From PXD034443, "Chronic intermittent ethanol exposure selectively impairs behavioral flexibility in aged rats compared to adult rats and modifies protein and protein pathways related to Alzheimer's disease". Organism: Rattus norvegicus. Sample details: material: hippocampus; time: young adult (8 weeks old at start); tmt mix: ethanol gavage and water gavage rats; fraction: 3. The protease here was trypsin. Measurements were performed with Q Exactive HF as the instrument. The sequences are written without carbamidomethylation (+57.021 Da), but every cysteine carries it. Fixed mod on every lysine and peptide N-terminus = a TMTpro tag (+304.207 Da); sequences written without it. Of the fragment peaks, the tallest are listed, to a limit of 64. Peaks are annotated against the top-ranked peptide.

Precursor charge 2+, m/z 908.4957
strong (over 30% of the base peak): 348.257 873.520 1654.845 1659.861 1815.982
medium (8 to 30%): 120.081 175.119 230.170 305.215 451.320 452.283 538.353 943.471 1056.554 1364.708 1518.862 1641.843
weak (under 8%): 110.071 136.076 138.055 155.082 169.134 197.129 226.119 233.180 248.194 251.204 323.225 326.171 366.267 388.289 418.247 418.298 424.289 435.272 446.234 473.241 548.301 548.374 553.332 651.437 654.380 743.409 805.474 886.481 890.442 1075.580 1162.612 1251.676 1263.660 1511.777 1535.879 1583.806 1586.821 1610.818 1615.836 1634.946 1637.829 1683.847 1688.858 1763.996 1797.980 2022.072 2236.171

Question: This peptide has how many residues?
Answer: Length: 13 residues.

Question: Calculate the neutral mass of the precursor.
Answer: 1814.977 Da, the result of (m/z minus 1.00728) times 2.

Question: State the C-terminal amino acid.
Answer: R = arginine.

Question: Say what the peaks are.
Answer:
m/z 120.081: immonium F
m/z 175.119: y_1
m/z 305.215: whole tag
m/z 326.171: DIP internal
m/z 418.247: y_3-NH3
m/z 424.289: a_1
m/z 435.272: y_3
m/z 452.283: b_1
m/z 473.241: PVEF internal
m/z 553.332: b_2
m/z 654.380: b_3
m/z 743.409: y_6-NH3
m/z 873.520: y_7
m/z 943.471: b_6
m/z 1056.554: b_7
m/z 1075.580: y_9
m/z 1162.612: y_10
m/z 1263.660: y_11
m/z 1364.708: y_12
m/z 1815.982: precursor

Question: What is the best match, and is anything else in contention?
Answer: FTTSSDIPVEFIR [0.99]

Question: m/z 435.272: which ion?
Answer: The signal at m/z 435.272 is annotated y_3: the last 3 residues (FIR), charge 1+.

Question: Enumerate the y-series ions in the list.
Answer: y1, y3, y7, y9, y10, y11 and y12.